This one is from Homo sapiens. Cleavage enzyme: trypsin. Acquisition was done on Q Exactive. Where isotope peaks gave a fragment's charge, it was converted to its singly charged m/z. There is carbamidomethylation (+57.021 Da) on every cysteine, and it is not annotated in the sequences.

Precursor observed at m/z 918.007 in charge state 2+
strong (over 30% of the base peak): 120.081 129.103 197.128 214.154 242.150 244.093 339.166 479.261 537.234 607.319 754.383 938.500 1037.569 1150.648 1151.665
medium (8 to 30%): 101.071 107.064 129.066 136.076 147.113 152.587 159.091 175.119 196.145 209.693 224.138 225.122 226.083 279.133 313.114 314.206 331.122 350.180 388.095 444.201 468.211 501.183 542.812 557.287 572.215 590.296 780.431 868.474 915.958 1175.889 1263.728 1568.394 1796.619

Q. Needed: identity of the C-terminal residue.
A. K, lysine.

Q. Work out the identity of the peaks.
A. 101.071: a1, 120.081: F immonium, 129.103: y1-H2O, 147.113: y1, 214.154: a2, 224.138: b2-H2O, 225.122: b2-NH3, 226.083: int NE-H2O, 242.150: b2, 244.093: int NE, 313.114: int NES-H2O, 314.206: int SII, 331.122: int NES, 339.166: b3-NH3, 468.211: b4-NH3, 479.261: y4, 590.296: y5-NH3, 607.319: y5, 754.383: y6, 780.431: b7-H2O, 938.500: y8, 1037.569: y9, 1150.648: y10, 1263.728: y11

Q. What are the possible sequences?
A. QLNESIIVALFQGQFK
Match confidence: 99%
Not ruled out: none

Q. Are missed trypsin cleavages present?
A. Missed cleavages: none.

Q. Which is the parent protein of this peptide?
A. Ubiquitin carboxyl-terminal hydrolase 8 (USP8, P40818), residues 916 to 931.

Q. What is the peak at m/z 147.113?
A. It is y1 at m/z 147.113: the last residue (K), charge 1+.

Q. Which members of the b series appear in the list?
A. b2.